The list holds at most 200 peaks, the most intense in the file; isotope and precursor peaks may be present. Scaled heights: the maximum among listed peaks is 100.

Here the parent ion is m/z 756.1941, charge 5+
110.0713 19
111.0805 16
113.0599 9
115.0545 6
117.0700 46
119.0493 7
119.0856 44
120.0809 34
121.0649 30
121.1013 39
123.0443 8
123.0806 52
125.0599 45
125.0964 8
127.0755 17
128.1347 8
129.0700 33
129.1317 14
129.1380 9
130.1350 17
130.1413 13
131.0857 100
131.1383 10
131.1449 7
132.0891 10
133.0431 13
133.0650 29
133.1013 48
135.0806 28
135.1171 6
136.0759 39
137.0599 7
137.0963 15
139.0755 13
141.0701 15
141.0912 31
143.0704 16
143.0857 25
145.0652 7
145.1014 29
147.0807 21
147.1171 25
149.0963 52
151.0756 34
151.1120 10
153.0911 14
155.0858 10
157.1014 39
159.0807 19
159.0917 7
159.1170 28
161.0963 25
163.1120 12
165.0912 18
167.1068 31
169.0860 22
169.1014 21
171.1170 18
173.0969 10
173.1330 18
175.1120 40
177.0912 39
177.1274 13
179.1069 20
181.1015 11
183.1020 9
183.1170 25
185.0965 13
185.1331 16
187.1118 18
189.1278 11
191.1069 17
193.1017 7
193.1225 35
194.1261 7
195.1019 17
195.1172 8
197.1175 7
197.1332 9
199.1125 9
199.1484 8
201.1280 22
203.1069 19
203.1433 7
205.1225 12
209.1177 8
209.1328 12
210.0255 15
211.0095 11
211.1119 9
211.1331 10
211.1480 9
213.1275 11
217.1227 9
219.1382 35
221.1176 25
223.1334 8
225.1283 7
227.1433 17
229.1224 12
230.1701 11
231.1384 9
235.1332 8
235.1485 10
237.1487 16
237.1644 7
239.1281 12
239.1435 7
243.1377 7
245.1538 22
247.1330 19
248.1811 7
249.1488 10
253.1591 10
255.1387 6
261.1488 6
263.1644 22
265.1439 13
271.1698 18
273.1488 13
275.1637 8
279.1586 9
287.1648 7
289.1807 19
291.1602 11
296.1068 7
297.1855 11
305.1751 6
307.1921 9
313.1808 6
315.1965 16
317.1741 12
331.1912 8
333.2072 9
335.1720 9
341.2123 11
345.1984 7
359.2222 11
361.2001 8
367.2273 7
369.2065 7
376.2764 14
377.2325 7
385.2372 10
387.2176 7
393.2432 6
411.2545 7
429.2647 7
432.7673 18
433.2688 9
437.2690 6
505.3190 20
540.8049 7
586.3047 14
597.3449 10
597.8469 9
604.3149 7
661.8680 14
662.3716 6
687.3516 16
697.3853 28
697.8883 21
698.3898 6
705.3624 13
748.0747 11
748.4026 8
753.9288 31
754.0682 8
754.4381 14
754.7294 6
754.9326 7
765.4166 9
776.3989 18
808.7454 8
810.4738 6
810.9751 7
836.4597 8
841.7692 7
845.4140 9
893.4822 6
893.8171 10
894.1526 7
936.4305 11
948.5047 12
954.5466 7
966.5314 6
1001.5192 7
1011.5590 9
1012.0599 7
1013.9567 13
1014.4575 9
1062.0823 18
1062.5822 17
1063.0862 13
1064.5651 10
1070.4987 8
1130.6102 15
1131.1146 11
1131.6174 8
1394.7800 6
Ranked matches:
#1 [TMT6plex]-N[Deamidated]GTTTAC[Carbamidomethyl]YFGTIHTDSSLILAEITDK[TMT6plex]FGQR (confidence 85%)
PTMs: a TMT 6/10/11-plex tag on the N-terminus, deamidation on N1, carbamidomethylation on C7 and a TMT 6/10/11-plex tag on K26 | Molecular formula: C160[13C]8H264N40[15N]2O54S | Explained intensity: 20% | Bond coverage: 16 of 29
Annotation: 110.0713 imm H | 120.0809 imm F | 128.1347 tag reporter | 129.1317 tag reporter | 129.1380 tag reporter | 130.1350 tag reporter | 130.1413 tag reporter | 131.1383 tag reporter | 131.1449 tag reporter | 133.0431 imm C(cam) | 136.0759 imm Y | 230.1701 tag ion | 345.1984 b1 | 432.7673 y5^2+ | 433.2688 y5^2+ M+1 | 540.8049 y7^2+ | 586.3047 b4-18 | 597.3449 y8^2+ | 597.8469 y8^2+ M+1 | 604.3149 b4 | 661.8680 y9^2+ | 662.3716 y9^2+ M+1 | 687.3516 b5-18 | 697.3853 y10^2+ | 697.8883 y10^2+ M+1 | 698.3898 y10^2+ M+2 | 705.3624 b5 | 748.4026 a6 | 753.9288 y11^2+ | 776.3989 b6 | 810.4738 y12^2+ | 810.9751 y12^2+ M+1 | 893.4822 y22^3+ | 893.8171 y22^3+ M+1 | 894.1526 y22^3+ M+2 | 936.4305 b7 | 1011.5590 y16^2+ | 1012.0599 y16^2+ M+1 | 1013.9567 b17-18^2+ | 1014.4575 b17-18^2+ M+1 | 1062.0823 y17^2+ | 1062.5822 y17^2+ M+1 | 1063.0862 y17^2+ M+2 | 1070.4987 b18-18^2+ | 1130.6102 y18^2+ | 1131.1146 y18^2+ M+1 | 1131.6174 y18^2+ M+2

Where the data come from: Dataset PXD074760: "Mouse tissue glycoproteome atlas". Species: Mus musculus. RIPA lysis, acetone precipitation, reduction/alkylation, trypsin digestion, TMT11plex labelling per tissue (5 male, 5 female, pooled reference), ZIC-HILIC glycopeptide enrichment; nanoLC on Aurora column, Orbitrap Exploris 240, positive DDA, stepped HCD for glycopeptides. The sample: strain: C57BL/6N; material: small intestine; extract: glycopeptide enriched (ZIC-HILIC); sex: 5 male and 5 female mice plus pooled reference in one TMT set. The sample was digested using trypsin. The instrument was Orbitrap Exploris 240, and the fragmentation method was HCD.